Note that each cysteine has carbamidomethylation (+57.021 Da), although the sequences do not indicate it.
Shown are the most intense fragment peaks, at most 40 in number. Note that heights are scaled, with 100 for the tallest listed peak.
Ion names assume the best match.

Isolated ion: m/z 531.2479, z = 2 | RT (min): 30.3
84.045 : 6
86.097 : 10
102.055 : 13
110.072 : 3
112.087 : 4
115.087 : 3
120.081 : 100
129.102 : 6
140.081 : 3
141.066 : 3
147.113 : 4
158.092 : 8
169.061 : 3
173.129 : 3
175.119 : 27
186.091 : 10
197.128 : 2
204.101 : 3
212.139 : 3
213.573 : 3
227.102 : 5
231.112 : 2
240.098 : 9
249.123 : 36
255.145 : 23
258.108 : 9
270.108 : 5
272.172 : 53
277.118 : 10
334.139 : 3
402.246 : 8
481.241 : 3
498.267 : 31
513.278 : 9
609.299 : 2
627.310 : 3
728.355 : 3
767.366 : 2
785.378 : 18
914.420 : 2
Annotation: 175.119 -> y1, 272.172 -> y2, 498.267 -> y4, 627.310 -> y5, 728.355 -> y6, 785.378 -> y7, 914.420 -> y8, 277.118 -> b2, 334.139 -> b3, 158.092 -> y1-NH3, 255.145 -> y2-NH3, 481.241 -> y4-NH3, 609.299 -> y5-H2O, 767.366 -> y7-H2O, 249.123 -> a2, 227.102 -> int(EP), 84.045 -> Imm-E-H2O, 102.055 -> Imm-E, 112.087 -> Imm-R-NH3, 120.081 -> Imm-F
Suggested sequence: FEGTEPEPR
Conf.: confident, 99%
Mods: none
Theoretical neutral mass: 1060.4825 Da
Precursor error: -1.2 ppm
Bond coverage: 7 of 8
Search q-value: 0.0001
Source protein: Thiosulfate sulfurtransferase TUM1 (TUM1, Q08686)
Observed mass: 1060.481 Da
Residues the ladder does not order: P6-E7

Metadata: Sampled organism(s): Saccharomyces cerevisiae. Baker's yeast strains (wild type, RPN4 deletion, and reduced-proteasome PRE1 promoter mutant) were exposed briefly to ethanol. The proteomes were compared to see how the ubiquitin-proteasome system and Rpn4 shape the ethanol stress response. Sample conditions: medium: YPD. The proteins were cleaved with trypsin. What were the spectra measured on? Q Exactive HF.